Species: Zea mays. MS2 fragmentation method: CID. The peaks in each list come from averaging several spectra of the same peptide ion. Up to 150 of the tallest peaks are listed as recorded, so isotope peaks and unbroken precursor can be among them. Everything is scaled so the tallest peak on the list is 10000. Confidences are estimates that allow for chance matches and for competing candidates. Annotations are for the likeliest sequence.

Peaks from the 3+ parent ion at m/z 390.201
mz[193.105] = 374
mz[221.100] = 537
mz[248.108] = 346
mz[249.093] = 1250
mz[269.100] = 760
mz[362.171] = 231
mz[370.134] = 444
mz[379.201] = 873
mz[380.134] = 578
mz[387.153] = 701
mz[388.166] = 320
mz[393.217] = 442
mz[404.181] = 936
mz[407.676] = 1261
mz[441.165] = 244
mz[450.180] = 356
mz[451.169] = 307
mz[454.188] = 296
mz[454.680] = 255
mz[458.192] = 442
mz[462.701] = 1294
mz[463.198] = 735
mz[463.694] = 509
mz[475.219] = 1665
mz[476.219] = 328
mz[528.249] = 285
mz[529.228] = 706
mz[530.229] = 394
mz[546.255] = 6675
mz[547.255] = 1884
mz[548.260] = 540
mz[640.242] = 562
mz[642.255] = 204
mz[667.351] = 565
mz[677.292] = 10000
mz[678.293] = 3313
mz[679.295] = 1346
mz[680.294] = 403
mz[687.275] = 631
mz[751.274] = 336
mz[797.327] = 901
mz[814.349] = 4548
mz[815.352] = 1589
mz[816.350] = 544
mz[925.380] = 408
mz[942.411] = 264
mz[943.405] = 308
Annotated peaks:
404.18 y3
475.22 y4
546.26 y5
677.29 y6
814.35 y7
407.68 y7^2
942.41 y8
528.25 y9^2
387.15 y3-17
458.19 y4-17
529.23 y5-17
797.33 y7-17
925.38 y8-17
462.70 y8-18^2
269.10 int(HM)
379.20 int(IQH)
463.20 y8-18^2 iso1
463.69 y8-18^2 iso2
476.22 y4 iso1
530.23 y5-17 iso1
547.26 y5 iso1
548.26 y5 iso2
678.29 y6 iso1
679.30 y6 iso2
680.29 y6 iso3
815.35 y7 iso1
816.35 y7 iso2
943.41 y8 iso1
Top candidate: IIQHMAANDR
Conf.: very strong
Modifications: none; Formula: C48H81N17O15S; Calculated mass: 1167.5819 Da; Cleavages seen: 7 of 9